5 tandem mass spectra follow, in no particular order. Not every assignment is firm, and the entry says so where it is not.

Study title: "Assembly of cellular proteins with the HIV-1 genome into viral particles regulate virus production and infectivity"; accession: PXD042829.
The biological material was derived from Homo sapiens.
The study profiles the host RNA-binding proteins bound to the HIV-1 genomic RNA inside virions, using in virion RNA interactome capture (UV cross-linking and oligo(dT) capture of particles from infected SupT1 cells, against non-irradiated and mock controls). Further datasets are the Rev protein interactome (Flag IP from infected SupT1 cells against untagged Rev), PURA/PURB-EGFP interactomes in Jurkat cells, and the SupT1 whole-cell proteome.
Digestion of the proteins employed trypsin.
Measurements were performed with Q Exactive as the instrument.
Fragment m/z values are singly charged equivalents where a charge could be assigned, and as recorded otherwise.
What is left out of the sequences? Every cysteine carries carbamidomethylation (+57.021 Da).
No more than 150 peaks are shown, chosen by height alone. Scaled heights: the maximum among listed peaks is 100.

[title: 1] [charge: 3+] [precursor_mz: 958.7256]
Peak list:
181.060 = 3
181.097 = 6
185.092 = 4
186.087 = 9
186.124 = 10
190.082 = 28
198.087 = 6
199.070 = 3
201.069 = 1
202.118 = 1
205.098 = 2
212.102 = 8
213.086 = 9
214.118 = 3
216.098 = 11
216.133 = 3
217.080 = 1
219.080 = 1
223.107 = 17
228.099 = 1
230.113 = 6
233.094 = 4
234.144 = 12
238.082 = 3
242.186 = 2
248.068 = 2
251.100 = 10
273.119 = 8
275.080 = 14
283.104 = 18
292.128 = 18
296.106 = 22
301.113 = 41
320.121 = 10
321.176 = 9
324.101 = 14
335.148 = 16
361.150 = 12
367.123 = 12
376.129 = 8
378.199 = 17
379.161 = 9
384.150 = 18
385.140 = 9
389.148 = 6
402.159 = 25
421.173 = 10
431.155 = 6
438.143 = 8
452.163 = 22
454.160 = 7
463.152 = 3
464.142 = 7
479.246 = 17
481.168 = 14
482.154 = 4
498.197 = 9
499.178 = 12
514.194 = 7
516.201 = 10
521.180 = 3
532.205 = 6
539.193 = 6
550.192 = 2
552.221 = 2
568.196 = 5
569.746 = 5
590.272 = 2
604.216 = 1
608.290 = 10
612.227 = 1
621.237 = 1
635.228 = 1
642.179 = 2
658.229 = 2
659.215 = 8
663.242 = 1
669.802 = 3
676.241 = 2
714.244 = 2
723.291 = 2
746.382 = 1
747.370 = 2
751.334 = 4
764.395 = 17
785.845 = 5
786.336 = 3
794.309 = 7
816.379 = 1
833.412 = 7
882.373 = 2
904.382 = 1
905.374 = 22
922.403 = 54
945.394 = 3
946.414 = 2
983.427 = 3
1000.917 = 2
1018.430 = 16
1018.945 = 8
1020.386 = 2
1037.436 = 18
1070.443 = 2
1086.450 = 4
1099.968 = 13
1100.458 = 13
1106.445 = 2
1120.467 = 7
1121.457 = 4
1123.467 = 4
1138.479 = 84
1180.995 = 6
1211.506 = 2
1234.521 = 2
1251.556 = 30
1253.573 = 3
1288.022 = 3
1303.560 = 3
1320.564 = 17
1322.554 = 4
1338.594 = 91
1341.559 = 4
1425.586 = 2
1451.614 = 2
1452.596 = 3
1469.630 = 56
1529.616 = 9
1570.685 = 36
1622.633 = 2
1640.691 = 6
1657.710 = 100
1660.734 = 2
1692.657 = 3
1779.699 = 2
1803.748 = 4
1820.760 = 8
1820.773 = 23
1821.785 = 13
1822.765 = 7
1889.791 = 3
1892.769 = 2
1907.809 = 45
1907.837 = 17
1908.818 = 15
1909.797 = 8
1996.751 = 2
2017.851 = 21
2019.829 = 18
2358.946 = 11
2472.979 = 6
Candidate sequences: {"N[-17.0265]GQTNCYQSYSTM[+15.9949]SITDCRETGSSK": "30%"}
Ions assigned: y2-H2O at 216.133, y2 at 234.144, b3 at 283.104, y3 at 321.176, internal YQS-H2O at 361.150, b4-NH3 at 367.123, internal TNC at 376.129, y4 at 378.199, internal YQS at 379.161, b4 at 384.150, internal NCY at 438.143, internal CYQ at 452.163, y5 at 479.246, b5-NH3 at 481.168, b5 at 498.197, internal TNCY at 539.193, y6-H2O at 590.272, y6 at 608.290, b6 at 658.229, y7-H2O at 746.382, y7-NH3 at 747.370, y7 at 764.395, y14-H2O^2 at 785.845, y14-NH3^2 at 786.336, y18-H2O^2 at 1018.430, y18-NH3^2 at 1018.945, y19-H2O^2 at 1099.968, y10-NH3 at 1123.467, y11 at 1253.573, y22-NH3^2 at 1288.022, y13-H2O at 1469.630, y14-H2O at 1570.685, y15-H2O at 1657.710, y16-H2O at 1820.773, y16-H2O isotope at 1821.785, y17-H2O at 1907.809, y17-H2O isotope at 1908.818, y20-H2O at 2358.946, y21-H2O at 2472.979

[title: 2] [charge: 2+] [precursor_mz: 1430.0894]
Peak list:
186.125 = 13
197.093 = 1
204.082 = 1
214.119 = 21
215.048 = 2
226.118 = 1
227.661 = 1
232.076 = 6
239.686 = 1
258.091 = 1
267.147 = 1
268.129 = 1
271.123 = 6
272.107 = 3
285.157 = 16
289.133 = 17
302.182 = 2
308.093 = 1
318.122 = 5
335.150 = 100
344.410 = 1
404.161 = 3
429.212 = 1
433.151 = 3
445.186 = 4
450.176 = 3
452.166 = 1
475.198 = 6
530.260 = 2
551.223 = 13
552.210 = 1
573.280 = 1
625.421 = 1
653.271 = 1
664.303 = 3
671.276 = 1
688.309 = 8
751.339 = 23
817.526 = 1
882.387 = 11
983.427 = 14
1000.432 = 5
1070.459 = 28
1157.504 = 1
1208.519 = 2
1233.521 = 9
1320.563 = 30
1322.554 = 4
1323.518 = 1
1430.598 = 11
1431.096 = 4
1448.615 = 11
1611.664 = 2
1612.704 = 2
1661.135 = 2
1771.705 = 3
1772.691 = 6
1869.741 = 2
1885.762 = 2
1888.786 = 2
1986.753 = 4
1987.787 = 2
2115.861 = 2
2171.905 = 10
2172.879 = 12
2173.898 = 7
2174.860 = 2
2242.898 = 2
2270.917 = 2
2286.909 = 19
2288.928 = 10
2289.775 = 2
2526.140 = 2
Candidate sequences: {"NVACKN[+0.9840]GQTNCYQSYSTMSITDCR": "99%"}
Ions assigned: a2 at 186.125, b2-NH3 at 197.093, internal AC-CO at 204.082, b2 at 214.119, internal AC at 232.076, b3-H2O at 267.147, b3-NH3 at 268.129, b3 at 285.157, internal CK at 289.133, y2-NH3 at 318.122, y2 at 335.150, internal CKN[+0.9840] at 404.161, internal KN[+0.9840]GQ at 429.212, y3-NH3 at 433.151, b4 at 445.186, y3 at 450.176, internal ACKN[+0.9840] at 475.198, y4 at 551.223, b5 at 573.280, y5 at 664.303, b6-NH3 at 671.276, b6 at 688.309, y6 at 751.339, y7 at 882.387, y8 at 983.427, y9 at 1070.459, y10 at 1233.521, y11 at 1320.563, y12 at 1448.615, y13 at 1611.664, y14 at 1771.705, b15-NH3 at 1772.691, y15 at 1885.762, y19 at 2286.909

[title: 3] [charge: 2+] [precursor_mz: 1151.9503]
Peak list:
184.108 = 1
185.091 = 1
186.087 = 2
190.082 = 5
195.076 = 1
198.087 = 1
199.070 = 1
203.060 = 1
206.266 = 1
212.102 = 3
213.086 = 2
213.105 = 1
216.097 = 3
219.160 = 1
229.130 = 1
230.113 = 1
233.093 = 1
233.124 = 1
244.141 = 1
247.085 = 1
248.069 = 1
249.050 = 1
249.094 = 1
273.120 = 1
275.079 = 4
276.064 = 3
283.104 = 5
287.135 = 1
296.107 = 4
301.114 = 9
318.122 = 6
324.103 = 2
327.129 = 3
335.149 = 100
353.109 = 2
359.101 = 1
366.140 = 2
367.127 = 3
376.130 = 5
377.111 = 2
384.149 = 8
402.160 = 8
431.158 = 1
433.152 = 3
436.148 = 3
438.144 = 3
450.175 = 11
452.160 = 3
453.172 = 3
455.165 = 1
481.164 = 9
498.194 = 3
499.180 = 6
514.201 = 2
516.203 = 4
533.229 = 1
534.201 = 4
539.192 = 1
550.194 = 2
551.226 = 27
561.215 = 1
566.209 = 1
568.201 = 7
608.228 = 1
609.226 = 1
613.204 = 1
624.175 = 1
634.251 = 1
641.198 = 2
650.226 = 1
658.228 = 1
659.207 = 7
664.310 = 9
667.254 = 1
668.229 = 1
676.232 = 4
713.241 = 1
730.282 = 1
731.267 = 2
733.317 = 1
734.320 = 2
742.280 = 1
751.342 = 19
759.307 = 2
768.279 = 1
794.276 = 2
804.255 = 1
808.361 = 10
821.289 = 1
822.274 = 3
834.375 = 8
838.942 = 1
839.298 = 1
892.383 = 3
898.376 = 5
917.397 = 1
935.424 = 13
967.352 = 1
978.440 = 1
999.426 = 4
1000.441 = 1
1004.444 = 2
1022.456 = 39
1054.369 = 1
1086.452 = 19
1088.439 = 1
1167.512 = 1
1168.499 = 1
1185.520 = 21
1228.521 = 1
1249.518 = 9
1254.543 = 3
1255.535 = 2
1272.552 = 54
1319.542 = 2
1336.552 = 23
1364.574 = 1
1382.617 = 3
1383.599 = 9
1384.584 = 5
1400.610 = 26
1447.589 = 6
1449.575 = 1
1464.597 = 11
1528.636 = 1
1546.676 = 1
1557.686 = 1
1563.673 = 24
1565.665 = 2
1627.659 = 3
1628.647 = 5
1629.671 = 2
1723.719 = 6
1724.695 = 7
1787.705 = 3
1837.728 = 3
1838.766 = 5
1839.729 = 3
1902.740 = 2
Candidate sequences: {"N[+0.9840]GQTNCYQSYSTM[+15.9949]SITDCR": "90%", "NGQ[+0.9840]TNCYQSYSTM[+15.9949]SITDCR": "5%"}
The fragments leave the site open.
Ions assigned (top candidate): internal GQ at 186.087, internal TN-H2O at 198.087, internal QT-H2O at 212.102, internal QT-H2O isotope at 213.105, internal TN at 216.097, internal QT at 230.113, internal NC-CO at 247.085, internal DC-CO at 248.069, a3 at 273.120, internal NC at 275.079, internal DC at 276.064, b3-H2O at 283.104, internal GQT at 287.135, internal CY-CO at 296.107, b3 at 301.114, y2-NH3 at 318.122, internal CY at 324.103, y2 at 335.149, internal TDC-H2O at 359.101, internal TNC at 376.130, internal TDC at 377.111, b4-H2O at 384.149, b4 at 402.160, y3-NH3 at 433.152, internal NCY at 438.144, y3 at 450.175, internal CYQ at 452.160, b5-H2O at 498.194, b5-NH3 at 499.180, b5 at 516.203, y4-NH3 at 534.201, internal TNCY at 539.192, y4 at 551.226, b6-H2O at 658.228, b6-NH3 at 659.207, y5 at 664.310, b6 at 676.232, y6-H2O at 733.317, y6-NH3 at 734.320, y6 at 751.342, b7-H2O at 821.289, b7-NH3 at 822.274, y7-CH4SO at 834.375, b7 at 839.298, y7 at 898.376, y8-CH4SO at 935.424, b8 at 967.352, y8 at 999.426, y9-CH4SO at 1022.456, y9 at 1086.452, y10-CH4SO at 1185.520, y10 at 1249.518, y11-CH4SO at 1272.552, y11-NH3 at 1319.542, y11 at 1336.552, y12-CH4SO at 1400.610, y12-NH3 at 1447.589, y12 at 1464.597, y13-CH4SO at 1563.673, y13 at 1627.659, y14 at 1787.705

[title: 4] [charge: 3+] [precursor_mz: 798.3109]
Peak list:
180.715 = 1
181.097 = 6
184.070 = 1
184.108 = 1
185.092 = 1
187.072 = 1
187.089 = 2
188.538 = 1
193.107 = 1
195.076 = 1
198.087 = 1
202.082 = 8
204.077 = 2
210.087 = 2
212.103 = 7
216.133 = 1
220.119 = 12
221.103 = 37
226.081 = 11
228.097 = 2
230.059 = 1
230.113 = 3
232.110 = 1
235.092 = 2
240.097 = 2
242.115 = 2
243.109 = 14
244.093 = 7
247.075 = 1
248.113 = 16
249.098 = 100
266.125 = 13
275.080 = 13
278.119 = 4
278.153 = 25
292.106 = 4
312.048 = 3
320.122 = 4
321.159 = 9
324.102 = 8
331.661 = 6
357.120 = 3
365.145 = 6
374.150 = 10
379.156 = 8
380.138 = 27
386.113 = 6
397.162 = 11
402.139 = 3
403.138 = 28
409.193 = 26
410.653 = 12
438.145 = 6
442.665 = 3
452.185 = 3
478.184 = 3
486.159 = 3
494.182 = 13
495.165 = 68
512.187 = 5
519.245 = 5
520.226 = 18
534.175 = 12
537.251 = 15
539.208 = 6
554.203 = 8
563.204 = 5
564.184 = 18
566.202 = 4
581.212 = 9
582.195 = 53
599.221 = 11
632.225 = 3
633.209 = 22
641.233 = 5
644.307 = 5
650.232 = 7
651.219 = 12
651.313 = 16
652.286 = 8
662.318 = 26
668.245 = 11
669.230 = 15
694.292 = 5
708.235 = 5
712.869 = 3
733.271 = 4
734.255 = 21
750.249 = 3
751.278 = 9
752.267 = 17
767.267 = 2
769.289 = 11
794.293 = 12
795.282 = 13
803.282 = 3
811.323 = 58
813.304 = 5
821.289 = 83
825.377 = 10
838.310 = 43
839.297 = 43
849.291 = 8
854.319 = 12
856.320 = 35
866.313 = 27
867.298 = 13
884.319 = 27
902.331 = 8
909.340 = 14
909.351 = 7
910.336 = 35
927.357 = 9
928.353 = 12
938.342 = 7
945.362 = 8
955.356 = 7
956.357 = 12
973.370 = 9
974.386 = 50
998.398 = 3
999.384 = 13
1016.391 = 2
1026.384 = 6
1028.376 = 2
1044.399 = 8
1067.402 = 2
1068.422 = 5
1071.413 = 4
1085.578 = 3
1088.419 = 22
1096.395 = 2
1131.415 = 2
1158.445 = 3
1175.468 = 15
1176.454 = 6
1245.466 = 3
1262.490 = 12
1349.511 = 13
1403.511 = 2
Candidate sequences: {"QHMDSSTS[+27.9949]AASSSNYCNQMMK": "80%", "QHMDSST[+27.9949]SAASSSNYCNQMMK": "10%"}
The fragments leave the site open.
Ions assigned (top candidate): internal SN-H2O at 184.070, internal S[+27.9949]A at 187.072, internal SN at 202.082, internal AAS-H2O at 212.103, internal AAS at 230.113, internal NQ at 243.109, internal MD at 247.075, b2-H2O at 248.113, b2-NH3 at 249.098, b2 at 266.125, internal CN at 275.080, y2 at 278.153, internal YC at 324.102, internal SNY at 365.145, internal NQM at 374.150, b3-H2O at 379.156, b3-NH3 at 380.138, b3 at 397.162, internal CNQ at 403.138, y3 at 409.193, internal NYC at 438.145, b8-H2O^2 at 442.665, b9-H2O^2 at 478.184, b4-H2O at 494.182, b4-NH3 at 495.165, b4 at 512.187, y4-NH3 at 520.226, internal CNQM at 534.175, y4 at 537.251, internal YCNQ at 566.202, b5-H2O at 581.212, b5-NH3 at 582.195, b5 at 599.221, b6-H2O at 668.245, b6-NH3 at 669.230, b7-H2O at 769.289, y6-NH3 at 794.293, y6 at 811.323, b8-H2O at 884.319, b8 at 902.331, b9-H2O at 955.356, b9 at 973.370, y7 at 974.386, b10-H2O at 1026.384, b10 at 1044.399, y8-NH3 at 1071.413, y8 at 1088.419, b11 at 1131.415, y9-NH3 at 1158.445, y9 at 1175.468, y10-NH3 at 1245.466, y10 at 1262.490, y11 at 1349.511, y12-NH3 at 1403.511

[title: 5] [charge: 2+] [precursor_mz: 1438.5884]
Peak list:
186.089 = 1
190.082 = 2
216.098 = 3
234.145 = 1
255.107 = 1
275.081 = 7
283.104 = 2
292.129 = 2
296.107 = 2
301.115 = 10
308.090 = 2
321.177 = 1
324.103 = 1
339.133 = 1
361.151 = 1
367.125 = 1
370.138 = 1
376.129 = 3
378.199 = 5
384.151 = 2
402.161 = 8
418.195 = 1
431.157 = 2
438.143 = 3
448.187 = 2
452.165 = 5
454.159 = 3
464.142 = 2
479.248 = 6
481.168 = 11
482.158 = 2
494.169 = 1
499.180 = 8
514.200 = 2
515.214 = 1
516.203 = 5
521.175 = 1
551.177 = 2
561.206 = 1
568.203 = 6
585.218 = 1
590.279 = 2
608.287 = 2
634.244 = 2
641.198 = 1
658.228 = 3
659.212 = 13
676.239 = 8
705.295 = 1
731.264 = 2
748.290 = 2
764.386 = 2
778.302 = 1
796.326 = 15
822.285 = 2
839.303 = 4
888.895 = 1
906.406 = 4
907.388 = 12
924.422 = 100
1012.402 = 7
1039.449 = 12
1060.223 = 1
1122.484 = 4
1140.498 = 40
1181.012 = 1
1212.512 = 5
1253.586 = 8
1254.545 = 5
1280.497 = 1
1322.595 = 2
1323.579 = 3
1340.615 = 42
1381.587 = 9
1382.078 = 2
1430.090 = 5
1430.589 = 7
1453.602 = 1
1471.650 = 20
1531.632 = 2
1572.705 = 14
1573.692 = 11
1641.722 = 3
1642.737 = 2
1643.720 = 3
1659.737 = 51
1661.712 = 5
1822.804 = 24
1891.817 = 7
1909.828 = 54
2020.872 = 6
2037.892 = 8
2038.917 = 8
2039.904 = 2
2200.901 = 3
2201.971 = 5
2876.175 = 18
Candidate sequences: {"N[+0.9840]GQTNCYQSYSTMSITDCRETGSSK": "90%", "NGQ[+0.9840]TNCYQSYSTMSITDCRETGSSK": "5%"}
The fragments leave the site open.
Ions assigned (top candidate): internal GQ at 186.089, internal TN at 216.098, y2 at 234.145, internal NC at 275.081, b3-H2O at 283.104, internal YQ at 292.129, internal CY-CO at 296.107, b3 at 301.115, y3 at 321.177, internal CY at 324.103, internal TNC at 376.129, y4 at 378.199, b4-H2O at 384.151, b4 at 402.161, internal NCY at 438.143, internal CYQ at 452.165, y5 at 479.248, b5-NH3 at 499.180, b5 at 516.203, y6-H2O at 590.279, y6 at 608.287, b6-H2O at 658.228, b6-NH3 at 659.212, b6 at 676.239, y7 at 764.386, b7 at 839.303, y8-H2O at 906.406, y8-NH3 at 907.388, y8 at 924.422, y9 at 1039.449, y10-H2O at 1122.484, y10 at 1140.498, y11 at 1253.586, y12-H2O at 1322.595, y12-NH3 at 1323.579, y12 at 1340.615, parent-NH3^2 at 1430.090, parent-NH3^2 isotope at 1430.589, y13 at 1471.650, y14 at 1572.705, y15-H2O at 1641.722, y15-H2O isotope at 1642.737, y15 at 1659.737, y16 at 1822.804, y17-H2O at 1891.817, y17 at 1909.828, y18-NH3 at 2020.872, y18 at 2037.892, parent at 2876.175